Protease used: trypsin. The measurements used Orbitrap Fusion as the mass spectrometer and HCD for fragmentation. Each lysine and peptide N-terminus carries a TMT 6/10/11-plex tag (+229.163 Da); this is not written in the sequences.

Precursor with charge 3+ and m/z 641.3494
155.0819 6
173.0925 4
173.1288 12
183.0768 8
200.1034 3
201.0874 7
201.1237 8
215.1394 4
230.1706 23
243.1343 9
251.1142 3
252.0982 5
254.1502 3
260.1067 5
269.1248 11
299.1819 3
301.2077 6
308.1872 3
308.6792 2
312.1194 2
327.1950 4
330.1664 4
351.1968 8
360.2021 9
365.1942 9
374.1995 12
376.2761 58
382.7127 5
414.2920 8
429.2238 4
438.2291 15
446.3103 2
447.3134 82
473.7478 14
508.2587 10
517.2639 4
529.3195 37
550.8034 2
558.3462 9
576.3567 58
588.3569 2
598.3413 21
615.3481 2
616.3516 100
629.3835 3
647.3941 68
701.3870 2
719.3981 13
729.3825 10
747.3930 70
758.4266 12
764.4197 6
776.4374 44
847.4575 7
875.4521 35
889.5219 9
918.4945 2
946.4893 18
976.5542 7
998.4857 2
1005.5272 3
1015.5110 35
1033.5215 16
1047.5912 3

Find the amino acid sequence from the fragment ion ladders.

Precursor m/z 641.3494, charge 3+, neutral mass 1921.026 Da.

The y series is read from the C-terminus and starts from water plus a proton (19.018):
y1 376.2761: +357.2583 = K(+229.16)
y2 447.3134: +71.0373 = A
y3 576.3567: +129.0433 = E
y4 647.3941: +71.0374 = A
y5 776.4374: +129.0433 = E
y6 889.5219: +113.0845 = L/I
y7 976.5542: +87.0323 = S
y8 1047.5912: +71.0370 = A
Gap from the last y ion to MH+: 874.44 = residues left unassigned

b ladder, read from the N-terminal end, beginning with a proton (1.007):
b1 301.2077: +300.2004 = A with the terminal +229.16
b2 414.2920: +113.0843 = L/I
b3 529.3195: +115.0275 = D
b4 616.3516: +87.0321 = S
b5 747.3930: +131.0414 = M
b6 875.4521: +128.0591 = Q
b7 946.4893: +71.0372 = A
b8 1033.5215: +87.0322 = S

Matched peptide: ALDSMQASLEAEAK. Calculated mass: 1921.023 Da. The mass differences alone cannot distinguish L from I.

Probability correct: 99%
Ion assignments: 376.2761 is y1; 447.3134 is y2; 576.3567 is y3; 647.3941 is y4; 776.4374 is y5; 889.5219 is y6; 976.5542 is y7; 1047.5912 is y8; 301.2077 is b1; 414.2920 is b2; 529.3195 is b3; 616.3516 is b4; 747.3930 is b5; 875.4521 is b6; 946.4893 is b7; 1033.5215 is b8; 558.3462 is y3-H2O; 629.3835 is y4-H2O; 758.4266 is y5-H2O; 598.3413 is b4-H2O; 729.3825 is b5-H2O; 1015.5110 is b8-H2O; 588.3569 is a4; 719.3981 is a5; 847.4575 is a6; 918.4945 is a7; 1005.5272 is a8; 173.0925 is internal EA-CO; 173.1288 is internal SL-CO; 183.0768 is internal EA-H2O; 200.1034 is internal QA; 201.0874 is internal EA; 201.1237 is internal SL; 215.1394 is internal LE-CO; 243.1343 is internal LE; 260.1067 is internal MQ; 330.1664 is internal SLE; 230.1706 is tag ion